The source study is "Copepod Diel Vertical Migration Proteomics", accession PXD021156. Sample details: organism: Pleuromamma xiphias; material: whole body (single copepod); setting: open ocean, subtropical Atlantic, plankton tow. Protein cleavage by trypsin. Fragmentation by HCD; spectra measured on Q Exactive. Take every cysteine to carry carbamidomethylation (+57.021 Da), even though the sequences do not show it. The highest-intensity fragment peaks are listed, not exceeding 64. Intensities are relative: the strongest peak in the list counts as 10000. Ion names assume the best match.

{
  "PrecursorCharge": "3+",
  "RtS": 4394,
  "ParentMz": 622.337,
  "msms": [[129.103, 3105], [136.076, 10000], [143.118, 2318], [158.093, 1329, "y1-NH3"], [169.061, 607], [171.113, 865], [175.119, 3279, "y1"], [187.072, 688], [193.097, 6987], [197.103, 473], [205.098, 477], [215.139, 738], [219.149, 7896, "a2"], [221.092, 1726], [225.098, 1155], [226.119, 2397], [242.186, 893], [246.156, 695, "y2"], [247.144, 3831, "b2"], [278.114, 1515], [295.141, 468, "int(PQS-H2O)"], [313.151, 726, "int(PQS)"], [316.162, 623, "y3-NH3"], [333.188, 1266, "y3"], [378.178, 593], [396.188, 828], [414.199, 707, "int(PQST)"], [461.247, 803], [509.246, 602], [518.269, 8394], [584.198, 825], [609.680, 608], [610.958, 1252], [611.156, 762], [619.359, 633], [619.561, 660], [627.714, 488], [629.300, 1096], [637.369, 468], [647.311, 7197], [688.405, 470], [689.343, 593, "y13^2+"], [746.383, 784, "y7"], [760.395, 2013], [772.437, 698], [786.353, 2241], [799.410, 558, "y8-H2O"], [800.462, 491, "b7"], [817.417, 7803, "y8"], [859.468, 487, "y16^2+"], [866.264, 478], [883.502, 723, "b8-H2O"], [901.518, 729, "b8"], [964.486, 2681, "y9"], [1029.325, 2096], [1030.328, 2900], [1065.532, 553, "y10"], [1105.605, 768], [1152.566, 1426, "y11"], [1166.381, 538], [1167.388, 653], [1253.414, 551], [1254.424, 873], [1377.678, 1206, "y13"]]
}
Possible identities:
1) FVIKPQSTFAIEGNSAR (prob. 0.99)
Mods: none | Bonds covered: 11 of 16 | Observed mass: 1863.989 Da